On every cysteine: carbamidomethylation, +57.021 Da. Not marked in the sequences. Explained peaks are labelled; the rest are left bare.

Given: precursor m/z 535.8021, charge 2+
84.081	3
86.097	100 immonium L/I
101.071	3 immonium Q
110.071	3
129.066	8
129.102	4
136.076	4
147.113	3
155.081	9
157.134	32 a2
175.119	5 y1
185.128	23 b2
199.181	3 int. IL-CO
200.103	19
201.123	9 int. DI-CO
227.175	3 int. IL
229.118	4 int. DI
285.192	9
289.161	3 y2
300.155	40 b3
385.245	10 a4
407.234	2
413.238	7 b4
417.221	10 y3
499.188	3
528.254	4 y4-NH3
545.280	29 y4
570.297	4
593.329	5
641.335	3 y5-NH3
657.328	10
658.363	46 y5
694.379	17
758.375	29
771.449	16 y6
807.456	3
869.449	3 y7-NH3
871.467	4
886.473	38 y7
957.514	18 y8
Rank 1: IADILQQNR [secure]
PTMs: none
Mass error: +1.5 ppm
Matched intensity: 75%
Cleavages seen: 8 of 8
From protein: Bromo domain-containing protein (SMACR_08184, A0A8S8ZH98)
Residues: 34-42

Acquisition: Biological source: Sordaria macrospora. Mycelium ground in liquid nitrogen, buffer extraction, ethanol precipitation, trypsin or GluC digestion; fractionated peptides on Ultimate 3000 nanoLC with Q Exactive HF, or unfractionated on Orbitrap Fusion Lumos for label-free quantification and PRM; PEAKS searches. Experimental condition: strain: R19027 (wild type); genotype: wild type; genome: PRJNA391581; material: mycelium; time: 7 days; medium: BMM liquid medium; method: trypsin digestion, pH 8. Enzyme used for proteolysis: trypsin.